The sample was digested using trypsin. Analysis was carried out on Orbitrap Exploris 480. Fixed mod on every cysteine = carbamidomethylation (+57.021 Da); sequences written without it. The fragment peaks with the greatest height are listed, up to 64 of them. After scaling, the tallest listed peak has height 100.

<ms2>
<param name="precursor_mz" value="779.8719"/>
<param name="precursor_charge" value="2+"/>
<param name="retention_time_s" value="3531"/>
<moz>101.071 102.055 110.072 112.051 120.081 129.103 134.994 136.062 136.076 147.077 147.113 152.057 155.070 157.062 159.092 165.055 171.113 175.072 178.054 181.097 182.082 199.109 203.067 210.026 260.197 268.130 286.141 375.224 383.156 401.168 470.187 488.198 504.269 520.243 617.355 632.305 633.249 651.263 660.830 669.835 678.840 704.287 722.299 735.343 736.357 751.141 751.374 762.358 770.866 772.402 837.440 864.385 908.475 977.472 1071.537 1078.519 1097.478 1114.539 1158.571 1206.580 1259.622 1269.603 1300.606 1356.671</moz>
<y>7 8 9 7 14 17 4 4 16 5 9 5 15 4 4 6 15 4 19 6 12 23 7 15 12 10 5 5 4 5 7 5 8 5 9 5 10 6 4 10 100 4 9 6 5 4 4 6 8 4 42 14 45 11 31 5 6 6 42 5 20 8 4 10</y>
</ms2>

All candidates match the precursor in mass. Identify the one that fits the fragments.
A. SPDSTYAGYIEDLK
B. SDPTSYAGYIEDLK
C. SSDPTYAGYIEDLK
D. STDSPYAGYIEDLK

B (SDPTSYAGYIEDLK). Counting the matched b and y ions gives 13 for A, 18 for B, 13 for C and 12 for D.

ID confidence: very strong
Peak annotations: 678.840 (y12^2), 908.475 (y8), 1158.571 (y10), 837.440 (y7), 1071.537 (y9), 199.109 (internal PT), 1259.622 (y11), 129.103 (y1-H2O), 136.076 (imm(Y)), 171.113 (internal PT-CO), 260.197 (y2), 633.249 (b6-H2O), 669.835 (y12-H2O^2), 268.130 (internal PTS-H2O), 1356.671 (y12), 147.113 (y1), 722.299 (b7), 617.355 (y5), 504.269 (y4), 770.866 (precursor-H2O^2), 102.055 (imm(E)), 203.067 (b2), 470.187 (b5-H2O), 181.097 (internal PT-H2O), 651.263 (b6), 286.141 (internal PTS), 375.224 (y3), 401.168 (b4), 520.243 (internal PTSYA), 488.198 (b5), 736.357 (y13^2), 175.072 (a2), 383.156 (b4-H2O), 704.287 (b7-H2O)